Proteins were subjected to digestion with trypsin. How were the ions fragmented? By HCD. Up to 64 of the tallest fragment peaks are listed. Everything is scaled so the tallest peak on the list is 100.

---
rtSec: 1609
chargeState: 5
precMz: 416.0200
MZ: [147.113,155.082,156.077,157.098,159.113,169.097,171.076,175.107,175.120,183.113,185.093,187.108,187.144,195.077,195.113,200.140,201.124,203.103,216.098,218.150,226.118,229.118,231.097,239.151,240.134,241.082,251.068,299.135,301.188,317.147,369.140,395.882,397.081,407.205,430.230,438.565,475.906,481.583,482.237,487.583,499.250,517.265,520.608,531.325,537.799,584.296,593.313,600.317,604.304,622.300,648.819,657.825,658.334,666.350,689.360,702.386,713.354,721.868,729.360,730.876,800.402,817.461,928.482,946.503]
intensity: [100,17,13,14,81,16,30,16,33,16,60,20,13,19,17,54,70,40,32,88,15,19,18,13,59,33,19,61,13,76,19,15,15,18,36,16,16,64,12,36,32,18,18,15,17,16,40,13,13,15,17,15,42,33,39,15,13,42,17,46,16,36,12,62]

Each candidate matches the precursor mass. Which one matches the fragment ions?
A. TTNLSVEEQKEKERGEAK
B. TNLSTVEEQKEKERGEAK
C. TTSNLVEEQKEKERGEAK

Choose A, TTNLSVEEQKEKERGEAK. Count the b and y ions that match: 14 for A, 12 for B and 12 for C.

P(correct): 90%
Peak identities: 147.113 (y1+), 159.113 (internal SV-CO), 169.097 (internal SV-H2O), 175.107 (a2+), 185.093 (b2-H2O+), 187.108 (internal SV), 200.140 (y2-H2O+), 201.124 (y2-NH3+), 203.103 (b2+), 216.098 (internal TN), 218.150 (y2+), 229.118 (internal VE), 299.135 (b3-H2O+), 317.147 (b3+), 430.230 (b4+), 487.583 (y12+++), 499.250 (b5-H2O+), 517.265 (b5+), 520.608 (y13+++), 537.799 (y9++), 593.313 (y10-NH3++), 666.350 (y11++), 689.360 (y6+), 721.868 (y12-H2O++), 730.876 (y12++), 817.461 (y7+), 928.482 (y8-H2O+), 946.503 (y8+)